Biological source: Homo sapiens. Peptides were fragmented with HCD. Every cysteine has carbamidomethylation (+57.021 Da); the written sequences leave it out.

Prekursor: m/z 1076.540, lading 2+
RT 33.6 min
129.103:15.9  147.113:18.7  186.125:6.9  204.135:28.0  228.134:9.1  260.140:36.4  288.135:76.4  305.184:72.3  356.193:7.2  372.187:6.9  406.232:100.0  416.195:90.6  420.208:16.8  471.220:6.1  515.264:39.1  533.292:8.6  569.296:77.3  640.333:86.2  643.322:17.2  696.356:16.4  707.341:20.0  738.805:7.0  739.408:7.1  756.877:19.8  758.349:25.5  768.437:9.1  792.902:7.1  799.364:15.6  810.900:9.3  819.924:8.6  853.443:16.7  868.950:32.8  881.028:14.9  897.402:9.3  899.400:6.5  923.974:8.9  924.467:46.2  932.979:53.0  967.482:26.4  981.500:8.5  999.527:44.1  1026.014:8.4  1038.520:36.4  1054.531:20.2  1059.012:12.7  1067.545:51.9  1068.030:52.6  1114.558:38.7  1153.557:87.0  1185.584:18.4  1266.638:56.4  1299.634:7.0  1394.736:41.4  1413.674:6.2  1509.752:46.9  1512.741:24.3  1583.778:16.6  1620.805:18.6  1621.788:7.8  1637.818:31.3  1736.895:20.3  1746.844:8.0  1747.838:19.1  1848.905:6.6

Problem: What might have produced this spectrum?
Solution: {"TWQVQDKIDANNVAYTTGK": "very high, 99%"}

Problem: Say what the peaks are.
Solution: 129.10: y1-H2O; 147.11: y1; 186.13: y2-H2O; 204.14: y2; 228.13: int. QV; 260.14: a2; 288.14: b2; 305.18: y3; 356.19: int. QVQ; 372.19: int. QDK; 406.23: y4; 416.20: b3; 471.22: int. QVQD; 515.26: b4; 569.30: y5; 640.33: y6; 643.32: b5; 707.34: b12²⁺; 739.41: y7; 756.88: b13²⁺; 758.35: b6; 810.90: y15-NH3²⁺; 853.44: y8; 868.95: y16²⁺; 923.97: y17-H2O²⁺; 924.47: b16²⁺; 932.98: y17²⁺; 967.48: y9; 999.53: b8; 1026.01: y18²⁺; 1038.52: y10; 1067.55: prec-H2O²⁺; 1068.03: prec-NH3²⁺; 1114.56: b9; 1153.56: y11; 1185.58: b10; 1266.64: y12; 1299.63: b11; 1394.74: y13; 1413.67: b12; 1509.75: y14; 1512.74: b13; 1583.78: b14; 1620.81: y15-NH3; 1637.82: y15; 1736.90: y16; 1746.84: b15

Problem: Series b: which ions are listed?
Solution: b2, b3, b4, b5, b6, b8, b9, b10, b11, b12, b13, b14, b15 and b16.

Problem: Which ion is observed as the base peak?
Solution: mz=406.232; ion=y4; description=the last 4 residues (TTGK), charge 1+

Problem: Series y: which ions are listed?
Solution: y1, y2, y3, y4, y5, y6, y7, y8, y9, y10, y11, y12, y13, y14, y15, y16, y17 and y18.